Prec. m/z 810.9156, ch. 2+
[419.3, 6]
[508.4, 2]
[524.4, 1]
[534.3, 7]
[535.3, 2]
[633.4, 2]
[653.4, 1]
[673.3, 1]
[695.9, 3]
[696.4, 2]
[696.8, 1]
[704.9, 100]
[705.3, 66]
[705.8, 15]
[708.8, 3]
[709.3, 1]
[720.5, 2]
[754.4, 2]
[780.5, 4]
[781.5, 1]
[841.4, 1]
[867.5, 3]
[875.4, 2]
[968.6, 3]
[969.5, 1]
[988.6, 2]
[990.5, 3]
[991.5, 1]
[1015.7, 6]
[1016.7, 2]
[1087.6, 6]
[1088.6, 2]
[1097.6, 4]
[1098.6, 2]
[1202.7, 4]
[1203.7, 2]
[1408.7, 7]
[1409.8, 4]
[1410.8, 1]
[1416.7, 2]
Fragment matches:
419.3,y3 +PFR
534.3,y4 +D
633.4,y5 +V
780.5,y6 +F
867.5,y7 +S
968.6,y8 +T
1097.6,y9 +E
1408.7,y12 +PDV
704.9,y12^2+
524.4,b5
653.4,b6 +E
841.4,b8 +TS
988.6,b9 +F
1087.6,b10 +V
1202.7,b11 +D
695.9,y12-18^2+
535.3,y4 iso1
781.5,y6 iso1
969.5,y8 iso1
1088.6,b10 iso1
1098.6,y9 iso1
1203.7,b11 iso1
1409.8,y12 iso1
Shortlist:
1. LVPDVETSFVDPFR: 99%
Modified residues: none | Molecular formula: C75H113N17O23 | Monoisotopic mass: 1619.8195 Da | Precursor error: -1.8 ppm | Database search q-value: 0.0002 | Protein: Glutamine synthetase (Blon_1893, B7GTQ8) | Location: 72-85

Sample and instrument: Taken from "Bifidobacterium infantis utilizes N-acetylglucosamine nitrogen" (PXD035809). Species listed for the study: Bifidobacterium longum subsp. infantis and Bifidobacterium longum subsp. infantis ATCC 15697 = JCM 1222 = DSM 20088. The sample: strain: ATCC 15697 (UMA 272); material: cells; medium: modified MRS with L-cysteine 0.03% only; time: mid-exponential phase. Proteolysis was carried out with trypsin. Instrument of acquisition: Orbitrap Fusion. Expect fragment mass errors of up to 0.5 m/z.